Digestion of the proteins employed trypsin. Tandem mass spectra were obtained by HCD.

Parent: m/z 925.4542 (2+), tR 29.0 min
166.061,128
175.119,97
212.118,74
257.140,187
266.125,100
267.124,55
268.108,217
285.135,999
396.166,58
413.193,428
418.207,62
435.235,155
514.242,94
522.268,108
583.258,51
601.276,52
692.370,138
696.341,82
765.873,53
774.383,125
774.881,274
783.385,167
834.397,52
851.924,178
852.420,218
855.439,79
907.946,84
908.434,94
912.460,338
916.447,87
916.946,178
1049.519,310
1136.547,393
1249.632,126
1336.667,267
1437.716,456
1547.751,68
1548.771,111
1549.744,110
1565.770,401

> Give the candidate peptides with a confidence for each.
FHQTSLSHGYGLSPYR
Assignment confidence: 0.99

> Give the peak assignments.
| m/z | ion |
|---|---|
| 175.119 | y1+ |
| 435.235 | y3+ |
| 522.268 | y4+ |
| 692.370 | y6+ |
| 855.439 | y7+ |
| 912.460 | y8+ |
| 1049.519 | y9+ |
| 1136.547 | y10+ |
| 1249.632 | y11+ |
| 1336.667 | y12+ |
| 1437.716 | y13+ |
| 1565.770 | y14+ |
| 783.385 | y14++ |
| 851.924 | y15++ |
| 285.135 | b2+ |
| 413.193 | b3+ |
| 514.242 | b4+ |
| 601.276 | b5+ |
| 418.207 | y3-NH3+ |
| 1547.751 | y14-H2O+ |
| 774.383 | y14-H2O++ |
| 774.881 | y14-NH3++ |
| 267.124 | b2-H2O+ |
| 396.166 | b3-NH3+ |
| 583.258 | b5-H2O+ |
| 696.341 | b6-H2O+ |
| 257.140 | a2+ |
| 916.447 | prec-H2O++ |
| 916.946 | prec-NH3++ |
| 266.125 | int(HQ) |
| 852.420 | y15++ iso1 |